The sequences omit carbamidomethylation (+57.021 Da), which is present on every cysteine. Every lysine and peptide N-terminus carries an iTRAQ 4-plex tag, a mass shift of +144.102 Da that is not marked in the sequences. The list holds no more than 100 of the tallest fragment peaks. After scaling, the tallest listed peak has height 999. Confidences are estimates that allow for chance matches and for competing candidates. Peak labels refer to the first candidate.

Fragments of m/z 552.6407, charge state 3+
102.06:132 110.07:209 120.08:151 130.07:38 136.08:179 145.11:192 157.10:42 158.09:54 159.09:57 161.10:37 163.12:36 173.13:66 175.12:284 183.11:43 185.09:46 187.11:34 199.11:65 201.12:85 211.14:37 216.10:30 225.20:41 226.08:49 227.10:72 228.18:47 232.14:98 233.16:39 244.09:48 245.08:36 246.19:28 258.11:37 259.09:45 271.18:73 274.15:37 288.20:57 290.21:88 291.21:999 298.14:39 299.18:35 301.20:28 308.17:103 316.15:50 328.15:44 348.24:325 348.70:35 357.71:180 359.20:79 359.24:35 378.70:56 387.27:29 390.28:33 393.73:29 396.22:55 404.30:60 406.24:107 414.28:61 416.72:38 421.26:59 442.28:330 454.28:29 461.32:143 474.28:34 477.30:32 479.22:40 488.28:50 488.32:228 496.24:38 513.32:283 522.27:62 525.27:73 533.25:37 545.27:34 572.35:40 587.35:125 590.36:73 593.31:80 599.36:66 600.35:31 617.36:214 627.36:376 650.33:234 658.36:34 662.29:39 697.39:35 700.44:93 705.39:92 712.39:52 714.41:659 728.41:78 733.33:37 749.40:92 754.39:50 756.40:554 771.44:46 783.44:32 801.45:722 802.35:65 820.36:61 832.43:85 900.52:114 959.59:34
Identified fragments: 102.06: immonium E, 145.11: cleaved tag, 157.10: internal SP-CO, 158.09: y1-NH3, 173.13: internal TV-CO, 175.12: y1, 183.11: internal TV-H2O, 185.09: internal SP, 187.11: internal VS, 199.11: internal PE-CO, 201.12: internal TV, 211.14: internal PL, 216.10: internal NE-CO, 226.08: internal NE-H2O, 227.10: internal PE, 232.14: b1, 244.09: internal NE, 271.18: y2-NH3, 288.20: y2, 298.14: internal EVS-H2O, 301.20: a2, 316.15: internal EVS, 328.15: internal PET, 348.70: y6-H2O(2+), 357.71: y6(2+), 387.27: y3, 396.22: internal PLAN, 414.28: a3, 442.28: b3, 488.32: y4, 513.32: b4, 525.27: internal PLANE, 617.36: y5, 627.36: b5, 697.39: y6-NH3, 714.41: y6, 728.41: a6, 756.40: b6, 783.44: y7-H2O, 801.45: y7, 900.52: y8
Putative IDs:
#1 SPLANEVSPETVLR, probability 99%
Calculated monoisotopic mass: 1654.9012 Da | Mass error: -0.6 ppm | Bond coverage: 12 of 13 | From protein: Interferon-inducible GTPase 5 (Irgc, Q8C262) | Protein's organism: Mus musculus

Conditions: Organism(s): Mus musculus. Experimental condition: material: sperm; itraq mix: Cmtm4 knockout and wild type. The peptides result from digestion with trypsin. Acquisition instrument: Q Exactive.